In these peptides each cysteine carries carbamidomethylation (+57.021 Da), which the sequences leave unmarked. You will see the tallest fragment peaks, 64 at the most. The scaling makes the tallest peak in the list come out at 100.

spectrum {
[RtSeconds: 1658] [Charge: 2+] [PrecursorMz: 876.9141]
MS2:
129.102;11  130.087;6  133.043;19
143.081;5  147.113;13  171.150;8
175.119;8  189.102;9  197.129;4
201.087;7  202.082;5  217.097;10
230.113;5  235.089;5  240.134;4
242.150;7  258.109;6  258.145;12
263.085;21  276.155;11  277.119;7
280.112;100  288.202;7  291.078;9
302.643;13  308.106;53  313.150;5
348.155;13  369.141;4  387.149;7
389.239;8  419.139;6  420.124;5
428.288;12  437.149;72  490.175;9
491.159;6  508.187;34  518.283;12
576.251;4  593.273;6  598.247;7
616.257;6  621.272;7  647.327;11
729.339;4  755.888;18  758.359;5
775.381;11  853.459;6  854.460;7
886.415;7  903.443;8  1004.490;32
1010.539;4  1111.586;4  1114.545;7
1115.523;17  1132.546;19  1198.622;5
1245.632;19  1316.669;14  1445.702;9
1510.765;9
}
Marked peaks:
| m/z | ion |
|---|---|
| 147.113 | y1 +K |
| 276.155 | y2 +E |
| 389.239 | y3 +I |
| 518.283 | y4 +E |
| 647.327 | y5 +E |
| 775.381 | y6 +Q |
| 903.443 | y7 +Q |
| 1004.490 | y8 +T |
| 1132.546 | y9 +Q |
| 1245.632 | y10 +L |
| 1316.669 | y11 +A |
| 1445.702 | y12 +E |
| 308.106 | b2 +CF |
| 437.149 | b3 +E |
| 508.187 | b4 +A |
| 621.272 | b5 +L |
| 129.102 | y1-H2O |
| 130.087 | y1-NH3 |
| 258.145 | y2-H2O |
| 758.359 | y6-NH3 |
| 886.415 | y7-NH3 |
| 1114.545 | y9-H2O |
| 1115.523 | y9-NH3 |
| 419.139 | b3-H2O |
| 490.175 | b4-H2O |
| 133.043 | a1 |
| 280.112 | a2 |
| 593.273 | a5 |
| 201.087 | int EA |
| 230.113 | int QT |
| 242.150 | int LQ |
| 258.109 | int QE |
| 277.119 | int FE |
| 348.155 | int FEA |
| 369.141 | int QEE-H2O |
| 387.149 | int QEE |
Assignment: CFEALQTQQEEIEK
How sure: secure, 99%
Mods: only the fixed ones; Formula: C74H117N19O28S; Monoisotopic mass: 1751.8036 Da; Explained intensity: 74%; Bond coverage: 12 of 13; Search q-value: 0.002; Organism: Echinococcus multilocularis; Termini: one end was not made by the enzyme; Residues the ladder does not order: C1-F2

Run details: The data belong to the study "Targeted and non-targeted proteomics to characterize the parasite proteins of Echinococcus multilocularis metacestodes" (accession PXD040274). The sample comes from Echinococcus multilocularis. Conditions of this sample: material: metacestode vesicle tissue; method: nanoLC C18, Q Exactive, data-dependent label-free. enzyme=trypsin. The data were collected using HCD fragmentation.